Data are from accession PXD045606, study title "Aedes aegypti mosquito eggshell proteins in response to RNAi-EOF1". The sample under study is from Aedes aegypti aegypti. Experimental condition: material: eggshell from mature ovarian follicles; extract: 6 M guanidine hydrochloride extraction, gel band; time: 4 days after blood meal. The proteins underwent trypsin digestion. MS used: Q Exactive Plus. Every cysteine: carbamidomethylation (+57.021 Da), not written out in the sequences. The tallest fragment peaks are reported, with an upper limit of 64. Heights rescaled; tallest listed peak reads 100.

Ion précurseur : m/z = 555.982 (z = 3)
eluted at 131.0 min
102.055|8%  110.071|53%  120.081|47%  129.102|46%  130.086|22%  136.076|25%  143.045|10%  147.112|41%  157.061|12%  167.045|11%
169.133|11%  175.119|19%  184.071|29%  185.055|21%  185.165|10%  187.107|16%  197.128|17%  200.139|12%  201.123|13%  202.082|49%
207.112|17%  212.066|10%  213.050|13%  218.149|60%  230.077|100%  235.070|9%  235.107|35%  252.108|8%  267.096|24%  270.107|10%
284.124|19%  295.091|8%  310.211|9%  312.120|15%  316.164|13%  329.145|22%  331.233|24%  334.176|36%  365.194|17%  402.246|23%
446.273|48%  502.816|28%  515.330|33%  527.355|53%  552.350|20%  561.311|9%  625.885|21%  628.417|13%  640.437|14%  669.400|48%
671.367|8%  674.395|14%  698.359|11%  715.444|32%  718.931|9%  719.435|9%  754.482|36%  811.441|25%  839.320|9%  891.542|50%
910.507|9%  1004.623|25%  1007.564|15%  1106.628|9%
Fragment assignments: 147.112 (y1), 218.149 (y2), 331.233 (y3), 527.355 (y5), 640.437 (y6), 754.482 (y7), 891.542 (y8), 446.273 (y8++), 1004.623 (y9), 502.816 (y9++), 552.350 (y10++), 625.885 (y11++), 669.400 (y12++), 718.931 (y13++), 230.077 (b2), 329.145 (b3), 129.102 (y1-H2O), 130.086 (y1-NH3), 200.139 (y2-H2O), 201.123 (y2-NH3), 212.066 (b2-H2O), 213.050 (b2-NH3), 312.120 (b3-NH3), 202.082 (a2), 169.133 (internal-PV-CO), 187.107 (internal-VS), 197.128 (internal-PV), 207.112 (internal-SF-CO), 235.107 (internal-SF), 252.108 (internal-HN), 310.211 (internal-LPV), 316.164 (internal-VSF-H2O), 334.176 (internal-VSF), 365.194 (internal-IHN), 110.071 (immonium H), 120.081 (immonium F), 719.435 (y13++ M+1)
Proposed sequence: NDVSFVIHNLPVIAK
Confidence: 99%
Modified residues: none | Chemical formula: C77H124N20O21 | Share of listed intensity explained: 72% | Backbone bonds with an ion: 12 of 14 | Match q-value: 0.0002 | Protein: AAEL008849-PA (AaeL_AAEL008849, A0A1S4FKY8) | Position in protein: 306-320 | Organism: Aedes aegypti | Precursor neutral mass: 1664.924 Da | Residues the ladder does not order: N1-D2, P11-V12